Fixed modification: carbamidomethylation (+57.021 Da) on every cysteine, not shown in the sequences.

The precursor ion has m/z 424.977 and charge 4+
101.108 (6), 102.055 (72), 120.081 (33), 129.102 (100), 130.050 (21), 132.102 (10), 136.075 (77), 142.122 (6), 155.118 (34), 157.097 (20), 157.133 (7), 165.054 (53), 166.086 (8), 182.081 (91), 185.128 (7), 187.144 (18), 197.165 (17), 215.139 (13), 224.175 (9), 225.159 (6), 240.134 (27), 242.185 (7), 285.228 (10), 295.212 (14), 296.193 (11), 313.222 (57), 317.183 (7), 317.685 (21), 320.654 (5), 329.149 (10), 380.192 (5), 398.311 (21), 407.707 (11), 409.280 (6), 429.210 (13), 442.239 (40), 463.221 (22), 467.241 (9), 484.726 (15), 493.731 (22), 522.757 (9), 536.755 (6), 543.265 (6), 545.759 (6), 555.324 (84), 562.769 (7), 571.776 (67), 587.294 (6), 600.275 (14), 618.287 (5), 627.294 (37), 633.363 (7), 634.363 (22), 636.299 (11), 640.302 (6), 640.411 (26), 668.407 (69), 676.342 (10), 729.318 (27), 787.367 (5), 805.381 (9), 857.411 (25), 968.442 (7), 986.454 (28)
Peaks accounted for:
182.081 y1 +Y
329.149 y2 +F
600.275 y4 +RD
729.318 y5 +E
857.411 y6 +K
429.210 y6^2
986.454 y7 +E
493.731 y7^2
543.265 y8^2 +V
571.776 y9^2 +G
636.299 y10^2 +E
242.185 b2 +KL
313.222 b3 +A
968.442 y7-H2O
484.726 y7-H2O^2
562.769 y9-H2O^2
627.294 y10-H2O^2
224.175 b2-H2O
225.159 b2-NH3
295.212 b3-H2O
296.193 b3-NH3
409.280 b4-NH3
101.108 a1
285.228 a3
129.102 internal-GV-CO
157.097 internal-GV
157.133 internal-LA-CO
185.128 internal-LA
102.055 imm E
120.081 imm F
136.075 imm Y
Rank 1: KLALEGVEKERDFY
Assignment confidence: 99%
Monoisotopic mass: 1695.8832 Da; Backbone bonds with an ion: 11 of 13; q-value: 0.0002; Protein match: Microtubule-associated protein RP/EB family member 2 (MAPRE2, Q15555); Position in protein: 255-268; Organism: Homo sapiens

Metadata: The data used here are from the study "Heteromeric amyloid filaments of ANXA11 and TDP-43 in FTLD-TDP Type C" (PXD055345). Source organism: Homo sapiens. The sample: material: prefrontal cortex, sarkosyl-insoluble filament extract; clinical group: FTLD-TDP type C; extract: sarkosyl-insoluble, chymotrypsin digest; fraction: 2. The sample was digested using chymotrypsin. Instrument: Q Exactive Plus; fragmentation: HCD.